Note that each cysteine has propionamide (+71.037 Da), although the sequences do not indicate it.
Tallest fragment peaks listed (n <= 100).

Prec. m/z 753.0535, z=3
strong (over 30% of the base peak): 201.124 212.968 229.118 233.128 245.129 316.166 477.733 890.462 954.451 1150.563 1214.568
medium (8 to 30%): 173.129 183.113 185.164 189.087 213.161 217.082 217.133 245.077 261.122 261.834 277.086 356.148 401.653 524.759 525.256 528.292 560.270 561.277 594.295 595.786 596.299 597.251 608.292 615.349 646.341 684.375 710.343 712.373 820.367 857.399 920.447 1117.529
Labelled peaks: y5 = 597.251, y6 +I = 710.343, y7 +F = 857.399, y8 +P = 954.451, y8^2 = 477.733, y9 +Y = 1117.529, y10 +P = 1214.568, b2 +VE = 229.118, y6-CH4SO = 646.341, y8-CH4SO = 890.462, b7-H2O = 712.373, a2 = 201.124, int PFA = 316.166, int PFASVL = 615.349
Best candidate: VEPFASVLSLPYPFISEM(ox)SK (confidence 0.90)
Mods: oxidation on M18 | Elemental formula: C106H161N21O31S | Theoretical neutral mass: 2256.1388 Da | Explained intensity: 49% | Cleavages seen: 7 of 19 | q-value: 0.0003 | Measured neutral mass: 2256.139 Da

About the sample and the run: Organism of origin: Bos taurus. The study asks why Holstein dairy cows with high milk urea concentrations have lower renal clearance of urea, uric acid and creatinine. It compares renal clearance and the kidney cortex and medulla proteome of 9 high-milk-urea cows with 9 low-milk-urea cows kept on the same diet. Sample details: strain: German Holstein; material: kidney cortex and medulla; medium: total mixed ration, 15% crude protein. Enzyme used for proteolysis: trypsin. Spectra were acquired on Q Exactive HF.